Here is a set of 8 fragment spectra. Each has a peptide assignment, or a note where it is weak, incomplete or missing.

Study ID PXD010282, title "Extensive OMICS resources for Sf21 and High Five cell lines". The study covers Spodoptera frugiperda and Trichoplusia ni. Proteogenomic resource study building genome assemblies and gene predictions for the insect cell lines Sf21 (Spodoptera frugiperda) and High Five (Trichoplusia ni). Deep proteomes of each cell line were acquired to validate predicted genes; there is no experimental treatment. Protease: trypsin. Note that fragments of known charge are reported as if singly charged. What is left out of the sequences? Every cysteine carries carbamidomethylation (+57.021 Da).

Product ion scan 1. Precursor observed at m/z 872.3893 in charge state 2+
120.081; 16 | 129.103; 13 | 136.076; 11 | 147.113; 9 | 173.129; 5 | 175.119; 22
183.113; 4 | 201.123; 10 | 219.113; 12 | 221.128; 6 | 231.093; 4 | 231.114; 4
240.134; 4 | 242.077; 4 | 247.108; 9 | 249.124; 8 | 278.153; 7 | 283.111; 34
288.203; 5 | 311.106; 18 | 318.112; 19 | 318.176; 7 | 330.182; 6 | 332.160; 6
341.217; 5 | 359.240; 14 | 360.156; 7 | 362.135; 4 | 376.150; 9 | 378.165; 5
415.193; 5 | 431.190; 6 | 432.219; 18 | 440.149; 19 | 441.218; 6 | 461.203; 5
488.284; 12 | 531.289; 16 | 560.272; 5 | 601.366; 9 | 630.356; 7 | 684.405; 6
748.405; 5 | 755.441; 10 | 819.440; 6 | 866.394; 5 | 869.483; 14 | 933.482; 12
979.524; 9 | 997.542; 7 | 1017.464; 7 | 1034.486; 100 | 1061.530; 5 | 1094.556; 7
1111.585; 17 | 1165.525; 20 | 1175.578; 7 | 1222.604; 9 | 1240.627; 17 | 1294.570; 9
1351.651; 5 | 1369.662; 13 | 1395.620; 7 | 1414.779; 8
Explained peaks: {"175.119": "y1", "288.203": "y2", "359.240": "y3", "488.284": "y4", "601.366": "y5", "748.405": "y6", "819.440": "y7", "933.482": "y8", "1175.578": "y10", "311.106": "b2", "440.149": "b3", "684.405": "y6-CH4SO", "755.441": "y7-CH4SO", "869.483": "y8-CH4SO", "997.542": "y9-CH4SO", "1111.585": "y10-CH4SO", "1240.627": "y11-CH4SO", "1369.662": "y12-CH4SO", "247.108": "b2-CH4SO", "376.150": "b3-CH4SO", "283.111": "a2", "461.203": "int AM[Oxidation]IE", "136.076": "imm. Y"}
Putative IDs:
#1 M[Oxidation]YEENQNAM[Oxidation]IEALR [very strong, 99%]
Mods: oxidation on M1 and oxidation on M9
Bond coverage: 11 of 13
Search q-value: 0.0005
Neutral mass: 1742.764 Da

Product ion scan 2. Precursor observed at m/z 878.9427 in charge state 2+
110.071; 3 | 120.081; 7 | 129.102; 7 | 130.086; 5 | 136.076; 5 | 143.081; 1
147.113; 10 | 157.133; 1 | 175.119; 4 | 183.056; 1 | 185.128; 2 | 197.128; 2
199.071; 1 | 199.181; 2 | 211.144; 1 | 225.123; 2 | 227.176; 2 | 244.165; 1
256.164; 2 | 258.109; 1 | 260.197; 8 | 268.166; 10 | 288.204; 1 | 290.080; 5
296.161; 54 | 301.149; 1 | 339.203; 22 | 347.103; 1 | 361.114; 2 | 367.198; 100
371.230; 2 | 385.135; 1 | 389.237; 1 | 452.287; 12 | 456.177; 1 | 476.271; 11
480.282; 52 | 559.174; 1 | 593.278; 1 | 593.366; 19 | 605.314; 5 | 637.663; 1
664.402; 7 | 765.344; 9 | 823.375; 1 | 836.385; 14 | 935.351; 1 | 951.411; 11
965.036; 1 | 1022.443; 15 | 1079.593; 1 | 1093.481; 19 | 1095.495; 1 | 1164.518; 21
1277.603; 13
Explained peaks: {"147.113": "y1", "260.197": "y2", "389.237": "y3", "476.271": "y4", "605.314": "y5", "765.344": "y6", "836.385": "y7", "951.411": "y8", "1022.443": "y9", "1093.481": "y10", "1164.518": "y11", "1277.603": "y12", "225.123": "b2", "296.161": "b3", "367.198": "b4", "480.282": "b5", "593.366": "b6", "664.402": "b7", "129.102": "y1-H2O", "130.086": "y1-NH3", "371.230": "y3-H2O", "197.128": "a2", "268.166": "a3", "339.203": "a4", "452.287": "a5", "143.081": "int AA", "157.133": "int LA-CO", "185.128": "int LA", "199.181": "int LL-CO", "227.176": "int LL", "256.164": "int LAA", "258.109": "int AAD", "290.080": "int CE", "347.103": "int DAC"}
Putative IDs:
#1 [Gln->pyro-Glu]-QLAALLAAADACESELK [very strong, 99%]
Mods: cyclisation to pyroglutamate on the N-terminus
Bond coverage: 15 of 16
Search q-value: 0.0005
Neutral mass: 1755.871 Da

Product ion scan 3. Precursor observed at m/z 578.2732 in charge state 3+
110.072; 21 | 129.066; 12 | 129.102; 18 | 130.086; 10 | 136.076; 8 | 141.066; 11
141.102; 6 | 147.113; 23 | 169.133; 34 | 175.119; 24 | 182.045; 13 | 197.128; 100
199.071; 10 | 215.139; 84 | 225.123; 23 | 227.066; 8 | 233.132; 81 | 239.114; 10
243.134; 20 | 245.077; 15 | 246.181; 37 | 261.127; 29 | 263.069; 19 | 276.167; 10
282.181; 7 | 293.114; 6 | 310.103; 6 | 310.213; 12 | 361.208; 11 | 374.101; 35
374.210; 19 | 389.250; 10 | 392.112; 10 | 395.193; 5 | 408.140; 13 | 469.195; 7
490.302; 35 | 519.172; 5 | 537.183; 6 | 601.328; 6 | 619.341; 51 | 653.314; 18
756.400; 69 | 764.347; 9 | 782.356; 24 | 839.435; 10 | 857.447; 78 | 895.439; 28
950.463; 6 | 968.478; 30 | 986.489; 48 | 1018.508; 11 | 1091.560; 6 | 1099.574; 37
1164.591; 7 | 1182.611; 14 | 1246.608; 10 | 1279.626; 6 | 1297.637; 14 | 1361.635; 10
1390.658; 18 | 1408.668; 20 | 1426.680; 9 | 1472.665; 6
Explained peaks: {"175.119": "y1", "276.167": "y2", "389.250": "y3", "490.302": "y4", "619.341": "y5", "756.400": "y6", "857.447": "y7", "986.489": "y8", "1099.574": "y9", "1246.608": "y10", "1361.635": "y11", "243.134": "b2", "601.328": "y5-H2O", "839.435": "y7-H2O", "968.478": "y8-H2O", "1182.611": "y10-CH4SO", "1297.637": "y11-CH4SO", "1426.680": "y12-CH4SO", "1472.665": "y12-H2O", "225.123": "b2-H2O", "469.195": "b4-H2O", "215.139": "a2", "227.066": "int ED-H2O", "233.132": "int M[Oxidation]L-CO", "239.114": "int TH", "245.077": "int ED", "261.127": "int M[Oxidation]L", "263.069": "int DM[Oxidation]", "374.101": "int EDM[Oxidation]-H2O", "392.112": "int EDM[Oxidation]", "110.072": "imm. H"}
Putative IDs:
#1 ELEDM[Oxidation]LETHETLTR [very strong, 99%]
Mods: oxidation on M5
Bond coverage: 12 of 13
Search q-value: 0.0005
Neutral mass: 1731.798 Da

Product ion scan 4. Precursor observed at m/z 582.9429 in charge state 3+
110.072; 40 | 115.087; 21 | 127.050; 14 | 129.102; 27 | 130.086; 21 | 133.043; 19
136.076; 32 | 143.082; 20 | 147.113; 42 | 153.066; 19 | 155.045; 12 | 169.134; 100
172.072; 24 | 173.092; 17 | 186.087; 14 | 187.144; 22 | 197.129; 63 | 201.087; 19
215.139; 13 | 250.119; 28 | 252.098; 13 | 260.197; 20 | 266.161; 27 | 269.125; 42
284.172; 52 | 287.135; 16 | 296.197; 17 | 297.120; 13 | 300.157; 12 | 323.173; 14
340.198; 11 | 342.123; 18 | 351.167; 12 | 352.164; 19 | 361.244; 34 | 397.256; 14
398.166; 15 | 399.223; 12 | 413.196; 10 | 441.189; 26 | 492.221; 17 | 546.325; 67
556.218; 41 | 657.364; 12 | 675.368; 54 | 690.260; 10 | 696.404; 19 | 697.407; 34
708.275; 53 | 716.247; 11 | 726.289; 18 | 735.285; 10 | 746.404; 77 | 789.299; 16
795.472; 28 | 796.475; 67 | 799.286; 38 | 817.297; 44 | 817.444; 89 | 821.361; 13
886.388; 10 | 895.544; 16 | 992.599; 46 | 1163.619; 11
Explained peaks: {"147.113": "y1", "260.197": "y2", "361.244": "y3", "546.325": "y5", "675.368": "y6", "746.404": "y7", "817.444": "y8", "342.123": "b3", "441.189": "b4", "556.218": "b5", "716.247": "b6", "817.297": "b7", "129.102": "y1-H2O", "130.086": "y1-NH3", "492.221": "b5-CH4SO", "799.286": "b7-H2O", "413.196": "a4", "789.299": "a7", "269.125": "int GQT-H2O", "287.135": "int GQT", "352.164": "int HVD", "110.072": "imm. H", "133.043": "imm. C(cam)"}
Putative IDs:
#1 GM[Oxidation]HVDCTLAAEGQTLK [very strong, 99%]
Mods: oxidation on M2
Bond coverage: 12 of 15
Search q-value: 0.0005
Neutral mass: 1745.807 Da

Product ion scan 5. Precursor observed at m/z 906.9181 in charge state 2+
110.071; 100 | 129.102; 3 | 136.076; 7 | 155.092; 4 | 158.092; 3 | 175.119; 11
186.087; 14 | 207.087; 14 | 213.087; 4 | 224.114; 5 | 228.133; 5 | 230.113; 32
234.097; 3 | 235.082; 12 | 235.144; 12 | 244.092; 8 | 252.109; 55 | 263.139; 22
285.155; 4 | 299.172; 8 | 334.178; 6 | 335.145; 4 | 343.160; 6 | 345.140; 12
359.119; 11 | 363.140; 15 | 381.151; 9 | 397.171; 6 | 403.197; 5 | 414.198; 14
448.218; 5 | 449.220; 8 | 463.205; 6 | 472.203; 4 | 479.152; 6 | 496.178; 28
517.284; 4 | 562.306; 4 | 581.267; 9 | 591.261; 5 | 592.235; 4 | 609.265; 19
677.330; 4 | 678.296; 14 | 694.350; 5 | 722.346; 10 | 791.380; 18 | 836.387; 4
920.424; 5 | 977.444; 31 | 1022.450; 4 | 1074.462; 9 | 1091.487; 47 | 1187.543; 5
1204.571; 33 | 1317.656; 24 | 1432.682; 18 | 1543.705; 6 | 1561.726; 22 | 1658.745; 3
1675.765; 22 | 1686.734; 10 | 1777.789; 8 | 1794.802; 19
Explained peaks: {"175.119": "y1", "335.145": "y2", "463.205": "y3", "591.261": "y4", "678.296": "y5", "791.380": "y6", "920.424": "y7", "977.444": "y8", "1091.487": "y9", "1204.571": "y10", "1317.656": "y11", "1432.682": "y12", "1561.726": "y13", "1675.765": "y14", "252.109": "b2", "381.151": "b3", "496.178": "b4", "609.265": "b5", "722.346": "b6", "836.387": "b7", "1022.450": "b9", "158.092": "y1-NH3", "1074.462": "y9-NH3", "1187.543": "y10-NH3", "1543.705": "y13-H2O", "1658.745": "y14-NH3", "234.097": "b2-H2O", "235.082": "b2-NH3", "363.140": "b3-H2O", "479.152": "b4-NH3", "592.235": "b5-NH3", "224.114": "a2", "581.267": "a5", "694.350": "a6", "228.133": "int LN", "244.092": "int NE", "285.155": "int LNG", "359.119": "int NED", "414.198": "int LNGE", "472.203": "int NEDL", "110.071": "imm. H"}
Putative IDs:
#1 HNEDLLNGELSQQCR [very strong, 99%]
Mods: only the fixed ones
Bond coverage: 14 of 14
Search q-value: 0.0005
Neutral mass: 1811.822 Da

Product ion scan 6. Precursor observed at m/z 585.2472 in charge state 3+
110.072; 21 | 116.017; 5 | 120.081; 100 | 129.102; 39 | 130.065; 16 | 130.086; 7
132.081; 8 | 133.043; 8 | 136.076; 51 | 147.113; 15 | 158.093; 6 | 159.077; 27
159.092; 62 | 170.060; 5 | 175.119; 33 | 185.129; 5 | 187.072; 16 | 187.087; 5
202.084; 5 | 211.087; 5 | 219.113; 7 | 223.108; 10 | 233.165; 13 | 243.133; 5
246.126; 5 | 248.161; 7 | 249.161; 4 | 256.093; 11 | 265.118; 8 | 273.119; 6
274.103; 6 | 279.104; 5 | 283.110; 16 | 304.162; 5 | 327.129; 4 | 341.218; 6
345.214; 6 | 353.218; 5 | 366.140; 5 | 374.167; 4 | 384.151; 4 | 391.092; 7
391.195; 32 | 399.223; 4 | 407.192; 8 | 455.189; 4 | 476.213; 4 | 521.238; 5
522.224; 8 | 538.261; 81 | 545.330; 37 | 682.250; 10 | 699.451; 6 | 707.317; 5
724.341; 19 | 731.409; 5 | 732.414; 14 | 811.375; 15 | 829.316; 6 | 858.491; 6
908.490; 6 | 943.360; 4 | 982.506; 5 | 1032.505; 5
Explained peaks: {"175.119": "y1", "304.162": "y2", "391.195": "y3", "538.261": "y4", "724.341": "y5", "811.375": "y6", "407.192": "b3", "522.224": "b4", "682.250": "b5", "829.316": "b6", "943.360": "b7", "158.093": "y1-NH3", "374.167": "y3-NH3", "521.238": "y4-NH3", "707.317": "y5-NH3", "202.084": "int NS", "391.092": "int DDC", "120.081": "imm. F", "133.043": "imm. C(cam)", "136.076": "imm. Y", "159.092": "imm. W"}
Putative IDs:
#1 KYDDCFNSWFSER [very strong, 99%]
Mods: only the fixed ones
Bond coverage: 10 of 12
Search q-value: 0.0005
Neutral mass: 1752.720 Da

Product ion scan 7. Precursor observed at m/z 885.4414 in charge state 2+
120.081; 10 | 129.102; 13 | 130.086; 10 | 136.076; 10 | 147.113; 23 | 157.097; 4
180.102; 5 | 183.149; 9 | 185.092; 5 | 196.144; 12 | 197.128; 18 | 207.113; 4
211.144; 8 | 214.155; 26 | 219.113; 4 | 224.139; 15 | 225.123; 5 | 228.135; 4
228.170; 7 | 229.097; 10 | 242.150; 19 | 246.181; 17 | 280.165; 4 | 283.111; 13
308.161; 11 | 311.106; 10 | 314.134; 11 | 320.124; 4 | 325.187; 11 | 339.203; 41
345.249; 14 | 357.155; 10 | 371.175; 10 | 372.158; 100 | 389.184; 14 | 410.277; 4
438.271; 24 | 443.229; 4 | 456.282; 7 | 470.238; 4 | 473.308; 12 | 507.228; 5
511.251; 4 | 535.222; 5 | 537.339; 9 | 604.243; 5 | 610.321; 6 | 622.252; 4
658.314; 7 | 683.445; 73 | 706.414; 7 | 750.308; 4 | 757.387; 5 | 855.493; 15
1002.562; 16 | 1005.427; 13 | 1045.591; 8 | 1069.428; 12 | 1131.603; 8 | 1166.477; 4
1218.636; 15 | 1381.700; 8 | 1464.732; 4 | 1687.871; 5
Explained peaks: {"147.113": "y1", "246.181": "y2", "345.249": "y3", "473.308": "y4", "683.445": "y6", "855.493": "y8", "1002.562": "y9", "1131.603": "y10", "1218.636": "y11", "1381.700": "y12", "242.150": "b2", "389.184": "b3", "129.102": "y1-H2O", "130.086": "y1-NH3", "228.170": "y2-H2O", "456.282": "y4-NH3", "1464.732": "y13-CH4SO", "224.139": "b2-H2O", "225.123": "b2-NH3", "325.187": "b3-CH4SO", "371.175": "b3-H2O", "372.158": "b3-NH3", "535.222": "b4-NH3", "622.252": "b5-NH3", "750.308": "b6-H2O", "1069.428": "b9-H2O", "1166.477": "b10-H2O", "214.155": "a2", "183.149": "int PL-CO", "211.144": "int PL", "228.135": "int QV", "283.111": "int M[Oxidation]Y-CO", "311.106": "int M[Oxidation]Y", "320.124": "int FGD", "339.203": "int PLQ", "438.271": "int PLQV", "537.339": "int PLQVV", "120.081": "imm. F", "136.076": "imm. Y"}
Putative IDs:
#1 QLM[Oxidation]YSEFGDPLQVVK [very strong, 99%]
Mods: oxidation on M3
Bond coverage: 11 of 14
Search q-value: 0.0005
Neutral mass: 1768.868 Da

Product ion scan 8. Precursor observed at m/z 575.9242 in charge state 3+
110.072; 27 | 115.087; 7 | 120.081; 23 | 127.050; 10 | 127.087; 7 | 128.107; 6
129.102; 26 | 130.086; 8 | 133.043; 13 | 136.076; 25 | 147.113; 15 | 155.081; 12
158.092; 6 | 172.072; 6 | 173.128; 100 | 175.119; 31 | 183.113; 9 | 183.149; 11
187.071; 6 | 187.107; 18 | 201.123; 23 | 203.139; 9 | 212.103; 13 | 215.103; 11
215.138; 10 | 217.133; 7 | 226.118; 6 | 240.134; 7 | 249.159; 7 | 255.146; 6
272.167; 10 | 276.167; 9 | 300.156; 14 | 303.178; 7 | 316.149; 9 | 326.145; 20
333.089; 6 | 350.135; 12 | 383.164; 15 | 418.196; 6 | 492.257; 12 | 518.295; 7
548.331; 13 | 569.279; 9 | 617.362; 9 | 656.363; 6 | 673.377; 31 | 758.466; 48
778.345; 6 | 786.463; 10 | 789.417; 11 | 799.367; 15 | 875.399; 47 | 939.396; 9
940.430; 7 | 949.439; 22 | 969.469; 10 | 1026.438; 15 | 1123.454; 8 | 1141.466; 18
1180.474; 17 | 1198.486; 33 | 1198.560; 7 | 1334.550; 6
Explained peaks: {"175.119": "y1", "272.167": "y2", "799.367": "y7", "158.092": "y1-NH3", "255.146": "y2-NH3", "120.081": "imm. F", "136.076": "imm. Y"}
Putative IDs:
#1 GAVQYM[Oxidation]NFAEDDPPR [weak, 60%]
Neutral mass: 1724.751 Da